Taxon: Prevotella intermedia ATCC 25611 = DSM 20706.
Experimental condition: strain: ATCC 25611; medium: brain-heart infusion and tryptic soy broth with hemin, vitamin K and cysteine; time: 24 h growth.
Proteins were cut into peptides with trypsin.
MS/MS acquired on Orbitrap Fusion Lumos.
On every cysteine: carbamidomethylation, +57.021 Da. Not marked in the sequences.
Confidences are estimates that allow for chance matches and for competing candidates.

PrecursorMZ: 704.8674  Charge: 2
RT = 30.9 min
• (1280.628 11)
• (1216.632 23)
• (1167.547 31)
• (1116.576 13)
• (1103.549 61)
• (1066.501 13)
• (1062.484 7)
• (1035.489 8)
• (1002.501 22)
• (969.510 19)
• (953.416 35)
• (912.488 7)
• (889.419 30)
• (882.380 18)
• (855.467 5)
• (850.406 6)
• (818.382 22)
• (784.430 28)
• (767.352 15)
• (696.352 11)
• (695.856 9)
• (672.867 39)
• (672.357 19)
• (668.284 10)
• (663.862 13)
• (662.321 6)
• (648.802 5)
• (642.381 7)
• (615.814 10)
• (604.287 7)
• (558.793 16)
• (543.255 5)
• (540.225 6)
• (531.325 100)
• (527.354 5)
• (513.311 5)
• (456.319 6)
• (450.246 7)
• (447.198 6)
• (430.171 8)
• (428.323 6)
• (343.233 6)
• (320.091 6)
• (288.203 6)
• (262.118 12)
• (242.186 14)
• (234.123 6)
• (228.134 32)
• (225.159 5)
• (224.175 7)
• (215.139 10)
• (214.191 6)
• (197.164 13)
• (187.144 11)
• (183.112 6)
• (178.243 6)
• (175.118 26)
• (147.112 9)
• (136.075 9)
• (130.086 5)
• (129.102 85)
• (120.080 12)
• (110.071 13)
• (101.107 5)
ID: KLTLADVQMSM[+15.9949]R
How sure: about even
Also possible: KLTLADVQM[+15.9949]SMR (about even)
Localization is not certain.
Annotation, assuming the first: a1 101.107 | y1 175.118 | a2 214.191 | b2-H2O 224.175 | b2-NH3 225.159 | b2 242.186 | b3 343.233 | a4 428.323 | b4 456.319 | b5 527.354 | y4 540.225 | y5-CH4SO 604.287 | b6 642.381 | y5 668.284 | parent-CH4SO²⁺ 672.867 | parent-H2O²⁺ 695.856 | parent-NH3²⁺ 696.352 | y6 767.352 | y7-CH4SO 818.382 | y7 882.380 | y8-CH4SO 889.419 | y8 953.416 | y9-CH4SO 1002.501 | y9 1066.501 | y10-CH4SO 1103.549 | y10 1167.547 | y11-CH4SO 1216.632 | y11 1280.628